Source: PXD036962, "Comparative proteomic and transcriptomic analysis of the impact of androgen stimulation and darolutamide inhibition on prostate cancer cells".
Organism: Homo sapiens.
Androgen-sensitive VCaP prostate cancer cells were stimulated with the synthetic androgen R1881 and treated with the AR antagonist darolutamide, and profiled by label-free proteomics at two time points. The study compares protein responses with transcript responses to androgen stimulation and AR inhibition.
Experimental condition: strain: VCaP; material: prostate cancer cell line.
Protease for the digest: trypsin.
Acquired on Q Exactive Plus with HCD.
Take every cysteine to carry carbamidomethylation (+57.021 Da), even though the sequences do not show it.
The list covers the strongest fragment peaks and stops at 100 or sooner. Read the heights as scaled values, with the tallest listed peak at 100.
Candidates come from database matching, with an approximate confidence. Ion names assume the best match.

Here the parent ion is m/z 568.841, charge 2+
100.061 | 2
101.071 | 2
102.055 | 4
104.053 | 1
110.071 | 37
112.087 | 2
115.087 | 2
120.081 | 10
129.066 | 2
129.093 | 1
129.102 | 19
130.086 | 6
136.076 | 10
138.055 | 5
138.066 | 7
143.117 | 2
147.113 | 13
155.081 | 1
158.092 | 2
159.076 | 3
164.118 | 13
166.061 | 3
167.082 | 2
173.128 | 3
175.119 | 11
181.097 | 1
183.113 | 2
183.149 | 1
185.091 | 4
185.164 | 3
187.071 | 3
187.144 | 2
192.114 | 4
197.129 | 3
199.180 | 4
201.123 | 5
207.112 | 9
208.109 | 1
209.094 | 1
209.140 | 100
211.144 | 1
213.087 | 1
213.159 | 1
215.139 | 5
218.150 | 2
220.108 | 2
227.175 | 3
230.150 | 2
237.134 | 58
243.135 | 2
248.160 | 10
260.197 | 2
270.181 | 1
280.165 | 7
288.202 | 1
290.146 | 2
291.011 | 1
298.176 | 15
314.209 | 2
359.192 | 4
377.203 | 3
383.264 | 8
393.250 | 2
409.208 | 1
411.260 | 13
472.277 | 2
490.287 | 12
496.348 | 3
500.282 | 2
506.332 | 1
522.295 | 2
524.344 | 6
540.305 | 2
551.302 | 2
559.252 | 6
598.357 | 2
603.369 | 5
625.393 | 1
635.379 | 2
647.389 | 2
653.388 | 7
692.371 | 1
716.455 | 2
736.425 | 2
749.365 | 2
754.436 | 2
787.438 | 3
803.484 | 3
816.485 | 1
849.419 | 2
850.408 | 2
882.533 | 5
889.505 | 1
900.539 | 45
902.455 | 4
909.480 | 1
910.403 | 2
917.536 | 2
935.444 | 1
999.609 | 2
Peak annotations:
* 147.113 = y_1 +K
* 248.160 = y_2 +T
* 377.203 = y_3 +E
* 490.287 = y_4 +L
* 603.369 = y_5 +I
* 716.455 = y_6 +L
* 803.484 = y_7 +S
* 900.539 = y_8 +P
* 999.609 = y_9 +V
* 237.134 = b_2 +HV
* 647.389 = b_6
* 129.102 = y_1-H2O
* 130.086 = y_1-NH3
* 230.150 = y_2-H2O
* 359.192 = y_3-H2O
* 472.277 = y_4-H2O
* 882.533 = y_8-H2O
* 209.140 = a_2
* 167.082 = int(PS-H2O)
* 173.128 = int(SL-CO)
* 183.113 = int(SL-H2O)
* 185.091 = int(PS)
* 197.129 = int(VP)
* 199.180 = int(LI-CO)
* 201.123 = int(SL)
* 215.139 = int(LE-CO)
* 227.175 = int(LI)
* 243.135 = int(LE)
* 280.165 = int(PSL-H2O)
* 298.176 = int(PSL)
* 314.209 = int(SLI)
* 411.260 = int(PSLI)
* 524.344 = int(PSLIL)
* 653.388 = int(PSLILE)
* 102.055 = immonium E
* 110.071 = immonium H
Rank 1: HVPSLILETK, probability 0.99
Modified residues: none
Elemental formula: C52H89N13O15
Theoretical neutral mass: 1135.6601 Da
Bonds covered: 9 of 9
Observed mass: 1135.667 Da